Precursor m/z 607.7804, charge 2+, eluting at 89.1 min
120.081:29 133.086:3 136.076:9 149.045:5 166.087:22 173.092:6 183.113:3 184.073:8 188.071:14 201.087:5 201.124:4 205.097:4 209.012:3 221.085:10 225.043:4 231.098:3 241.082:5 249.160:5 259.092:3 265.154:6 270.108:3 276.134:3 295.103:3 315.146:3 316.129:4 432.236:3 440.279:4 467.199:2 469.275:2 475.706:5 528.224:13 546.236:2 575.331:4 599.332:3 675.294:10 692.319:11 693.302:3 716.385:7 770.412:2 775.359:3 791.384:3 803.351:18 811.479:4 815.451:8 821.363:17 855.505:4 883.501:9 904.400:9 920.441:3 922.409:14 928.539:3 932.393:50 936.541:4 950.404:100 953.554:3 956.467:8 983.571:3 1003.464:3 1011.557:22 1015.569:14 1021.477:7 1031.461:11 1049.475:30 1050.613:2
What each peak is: 120.081 Imm-F | 166.087 y1 | 231.098 a2 | 241.082 b2-H2O | 259.092 b2 | 265.154 y2 | 276.134 internal FQ | 432.236 internal RFQ | 475.706 b7++ | 528.224 b4-H2O | 546.236 b4 | 675.294 b5-H2O | 693.302 b5 | 803.351 b6-H2O | 821.363 b6 | 922.409 a7 | 932.393 b7-H2O | 950.404 b7 | 956.467 y7 | 1021.477 a8 | 1031.461 b8-H2O | 1049.475 b8
Putative peptide: EEMRFQEVF
Certainty: 99%
PTMs: none
Monoisotopic mass: 1213.5438 Da
Precursor mass error: +2.0 ppm
Share of listed intensity explained: 61%
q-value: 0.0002
Protein: Macrophage scavenger receptor types I and II (MSR1, P21757)
Position in protein: 106-114

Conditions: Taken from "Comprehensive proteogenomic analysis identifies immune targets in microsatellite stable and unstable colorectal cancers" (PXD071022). Species: Homo sapiens. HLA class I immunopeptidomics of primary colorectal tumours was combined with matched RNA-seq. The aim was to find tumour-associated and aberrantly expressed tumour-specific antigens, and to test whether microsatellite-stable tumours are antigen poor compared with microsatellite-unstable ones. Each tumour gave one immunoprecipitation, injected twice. Sample conditions: material: primary tumor tissue (colon); clinical group: colorectal signet ring cell carcinoma; extract: HLA class I peptides (W6/32 immunoprecipitation). The peptides were analyzed without enzymatic digestion. These spectra were measured on Orbitrap Ascend.